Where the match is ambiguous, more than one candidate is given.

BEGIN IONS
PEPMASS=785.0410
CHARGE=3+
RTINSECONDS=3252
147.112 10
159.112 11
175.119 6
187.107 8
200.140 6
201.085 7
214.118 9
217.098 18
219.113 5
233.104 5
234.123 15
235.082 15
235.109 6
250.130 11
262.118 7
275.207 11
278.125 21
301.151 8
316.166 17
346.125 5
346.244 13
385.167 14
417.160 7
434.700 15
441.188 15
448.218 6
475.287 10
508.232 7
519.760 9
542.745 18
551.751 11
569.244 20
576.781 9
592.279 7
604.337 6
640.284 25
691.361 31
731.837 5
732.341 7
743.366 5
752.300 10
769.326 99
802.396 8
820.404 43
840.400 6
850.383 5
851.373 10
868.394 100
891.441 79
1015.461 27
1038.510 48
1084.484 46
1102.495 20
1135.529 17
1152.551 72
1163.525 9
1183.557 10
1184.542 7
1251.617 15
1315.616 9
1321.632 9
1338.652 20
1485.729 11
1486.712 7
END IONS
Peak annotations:
m/z 147.11: y1
m/z 275.21: y2
m/z 346.24: y3
m/z 475.29: y4
m/z 691.36: y6
m/z 820.40: y7
m/z 891.44: y8
m/z 1038.51: y9
m/z 519.76: y9 2+
m/z 1152.55: y10
m/z 576.78: y10 2+
m/z 1251.62: y11
m/z 1338.65: y12
m/z 1485.73: y13
m/z 743.37: y13 2+
m/z 278.13: b2
m/z 441.19: b3
m/z 569.24: b4
m/z 640.28: b5
m/z 769.33: b6
m/z 385.17: b6 2+
m/z 868.39: b7
m/z 434.70: b7 2+
m/z 1015.46: b8
m/z 508.23: b8 2+
m/z 1102.50: b9
m/z 551.75: b9 2+
m/z 1315.62: b11
m/z 731.84: b12 2+
m/z 802.40: y7-H2O
m/z 1135.53: y10-NH3
m/z 1321.63: y12-NH3
m/z 752.30: b6-NH3
m/z 850.38: b7-H2O
m/z 851.37: b7-NH3
m/z 1084.48: b9-H2O
m/z 542.75: b9-H2O 2+
m/z 1183.56: b10-H2O
m/z 1184.54: b10-NH3
m/z 592.28: b10-H2O 2+
m/z 250.13: a2
m/z 840.40: a7
m/z 159.11: internal SV-CO
m/z 187.11: internal SV
m/z 200.14: internal AK
m/z 201.09: internal AE
m/z 214.12: internal VN
m/z 217.10: internal FS-H2O
m/z 219.11: internal FA
m/z 234.12: internal NF-CO
m/z 235.11: internal FS
m/z 262.12: internal NF
m/z 301.15: internal SVN
m/z 346.13: internal ESE
m/z 417.16: internal AESE
m/z 448.22: internal FSVN
m/z 732.34: b12 2+ iso1
Candidate: (+26)-NHYQAEVFSVNFAESEEAKK
Match confidence: 0.90
Mods: an acetaldehyde adduct on the N-terminus
Backbone bonds with an ion: 17 of 19
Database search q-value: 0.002
Stretches of unproven order: N1-H2, S15-E16

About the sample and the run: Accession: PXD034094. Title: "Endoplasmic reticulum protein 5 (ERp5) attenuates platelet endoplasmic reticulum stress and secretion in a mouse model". The biological source of the sample is Mus musculus. Conditions of this sample: genotype: wild type; material: platelet releasate; treatment: thrombin 0.5 U/ml; time: 5 min; sex: male. Protein cleavage by trypsin. Instrument used: Q Exactive HF. Fragmentation used: HCD.